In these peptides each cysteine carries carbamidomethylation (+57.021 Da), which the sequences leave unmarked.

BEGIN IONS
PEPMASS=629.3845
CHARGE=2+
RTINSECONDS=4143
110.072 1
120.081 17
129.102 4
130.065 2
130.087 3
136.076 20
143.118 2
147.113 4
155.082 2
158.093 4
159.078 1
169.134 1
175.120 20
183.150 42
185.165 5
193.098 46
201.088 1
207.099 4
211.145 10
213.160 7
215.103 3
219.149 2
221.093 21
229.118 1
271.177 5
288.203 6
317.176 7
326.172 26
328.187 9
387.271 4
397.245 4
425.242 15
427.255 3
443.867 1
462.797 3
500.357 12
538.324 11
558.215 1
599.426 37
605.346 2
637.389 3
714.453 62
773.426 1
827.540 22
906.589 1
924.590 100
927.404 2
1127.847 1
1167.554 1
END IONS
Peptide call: GYIPIDVLVIR
Est. probability: 99%
Mods: none
Theoretical neutral mass: 1256.7493 Da
Mass error: +4.1 ppm
Source protein: OmpA-like domain-containing protein (HMPREF9195_00885, A0AA87NSX2)
Protein positions: 1222-1232
Neutral mass: 1256.754 Da
Order not shown by the fragments: G1-Y2
Annotated peaks:
136.076 Y immonium
158.093 y(1)-17
175.120 y(1)
183.150 int IP-28
185.165 int VL-28
193.098 a(2)
211.145 int IP
213.160 int VL
215.103 int DV
221.093 b(2)
229.118 int ID
271.177 y(2)-17
288.203 y(2)
326.172 int PID
328.187 int IDV
387.271 y(3)
425.242 int PIDV
427.255 int DVLV
462.797 y(8)^2
500.357 y(4)
538.324 int PIDVL
599.426 y(5)
637.389 int PIDVLV
714.453 y(6)
827.540 y(7)
906.589 y(8)-18
924.590 y(8)

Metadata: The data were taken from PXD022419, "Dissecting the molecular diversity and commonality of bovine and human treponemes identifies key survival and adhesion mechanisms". Experimental condition: material: cell pellet. Digestion of the proteins employed trypsin. Instrument of acquisition: Q Exactive.